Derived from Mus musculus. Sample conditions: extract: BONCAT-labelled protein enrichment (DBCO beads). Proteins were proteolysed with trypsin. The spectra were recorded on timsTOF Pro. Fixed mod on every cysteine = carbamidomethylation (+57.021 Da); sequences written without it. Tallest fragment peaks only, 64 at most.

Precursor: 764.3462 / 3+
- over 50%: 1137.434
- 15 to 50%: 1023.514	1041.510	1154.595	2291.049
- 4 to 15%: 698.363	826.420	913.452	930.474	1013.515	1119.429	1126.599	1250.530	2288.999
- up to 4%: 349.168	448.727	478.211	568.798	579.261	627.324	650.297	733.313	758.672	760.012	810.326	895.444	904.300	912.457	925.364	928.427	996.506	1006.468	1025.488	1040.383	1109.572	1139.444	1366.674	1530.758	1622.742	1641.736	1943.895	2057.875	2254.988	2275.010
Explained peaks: 349.17 is y3 | 478.21 is y4 | 568.80 is b11-H2O 2+ | 579.26 is y5 | 627.32 is b6 | 650.30 is y6 | 698.36 is b7 | 733.31 is y13 2+ | 758.67 is prec-NH3 3+ | 810.33 is y7 | 826.42 is b8 | 895.44 is b9-H2O | 913.45 is b9 | 925.36 is y8 | 1013.52 is a10 | 1023.51 is b10-H2O | 1040.38 is y9 | 1041.51 is b10 | 1119.43 is y10-H2O | 1126.60 is a11 | 1137.43 is y10 | 1154.60 is b11 | 1250.53 is y11 | 1366.67 is b13 | 1641.74 is b15 | 2057.88 is b19
Potential peptides:
1) LTFHGAAQSQLPDDCATEDSK - 99%
Molecular formula: C95H147N27O37S; Mass error: -0.2 ppm; Intensity explained: 82%; Bonds covered: 14 of 20; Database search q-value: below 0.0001; Measured neutral mass: 2290.017 Da; Residues whose order the peaks leave open: L1-A6, S20-K21